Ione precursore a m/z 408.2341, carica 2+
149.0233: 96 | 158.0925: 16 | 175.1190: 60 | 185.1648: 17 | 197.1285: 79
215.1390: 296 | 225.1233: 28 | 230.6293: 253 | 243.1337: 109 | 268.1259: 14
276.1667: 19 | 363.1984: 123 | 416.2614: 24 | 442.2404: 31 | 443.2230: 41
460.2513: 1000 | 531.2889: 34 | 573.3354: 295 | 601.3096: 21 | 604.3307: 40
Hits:
1) EILPSTR, secure
Modified residues: none
Elemental formula: C35H62N10O12
Calculated mass: 814.4549 Da
Error: -1.5 ppm
Source protein: Staphylococcal nuclease domain-containing protein 1 (Snd1, Q78PY7)
Position in protein: 770-776
Taxon: Mus musculus
Order not fixed by the main ion series: E1-I2
Matched peaks:
- 175.1190: y1
- 276.1667: y2
- 363.1984: y3
- 460.2513: y4
- 230.6293: y4^2
- 573.3354: y5
- 243.1337: b2
- 158.0925: y1-NH3
- 442.2404: y4-H2O
- 443.2230: y4-NH3
- 225.1233: b2-H2O
- 215.1390: a2

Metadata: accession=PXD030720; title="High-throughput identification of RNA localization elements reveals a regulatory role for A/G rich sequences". The biological source of the sample is Mus musculus. Sample details: material: RNA pull-down eluate from differentiated neuronal cell lysate; extract: desthiobiotinylated RNA affinity purification. Digestion was done with trypsin. Note that the instrument was Q Exactive HF. Where isotope peaks gave a fragment's charge, it was converted to its singly charged m/z.